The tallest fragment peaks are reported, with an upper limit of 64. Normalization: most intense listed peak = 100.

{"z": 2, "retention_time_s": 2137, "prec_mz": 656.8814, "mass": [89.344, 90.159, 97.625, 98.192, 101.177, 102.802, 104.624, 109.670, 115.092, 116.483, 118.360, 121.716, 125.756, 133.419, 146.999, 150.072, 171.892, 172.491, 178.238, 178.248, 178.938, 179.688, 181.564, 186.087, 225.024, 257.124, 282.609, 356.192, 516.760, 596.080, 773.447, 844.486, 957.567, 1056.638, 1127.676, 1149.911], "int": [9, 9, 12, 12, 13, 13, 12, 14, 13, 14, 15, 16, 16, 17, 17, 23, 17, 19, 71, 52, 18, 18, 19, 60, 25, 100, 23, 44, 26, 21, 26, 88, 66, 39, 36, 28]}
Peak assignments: 257.124 = b(3), 844.486 = y(7), 957.567 = y(8), 186.087 = b(2), 356.192 = b(4), 1056.638 = y(9), 1127.676 = y(10), 773.447 = y(6)
ID: NAAVLAEELVKR 90%
Mods: none
Calculated mass: 1311.7510 Da
Mass error: -2.1 ppm
Backbone bonds with an ion: 5 of 11
Protein: Serine hydroxymethyltransferase (glyA, A0A2G8I1R4)
Position in protein: 300-311
Residues whose order the peaks leave open: N1-A2, E7-R12

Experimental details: The material is from Prevotella intermedia ATCC 25611 = DSM 20706. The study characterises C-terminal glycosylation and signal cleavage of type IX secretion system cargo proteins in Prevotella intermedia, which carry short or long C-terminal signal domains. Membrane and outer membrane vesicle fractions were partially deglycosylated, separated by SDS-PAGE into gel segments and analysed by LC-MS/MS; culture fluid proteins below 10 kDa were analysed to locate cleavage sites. Digestion of the proteins employed trypsin. MS2 spectra: HCD, acquired on Orbitrap Fusion Lumos.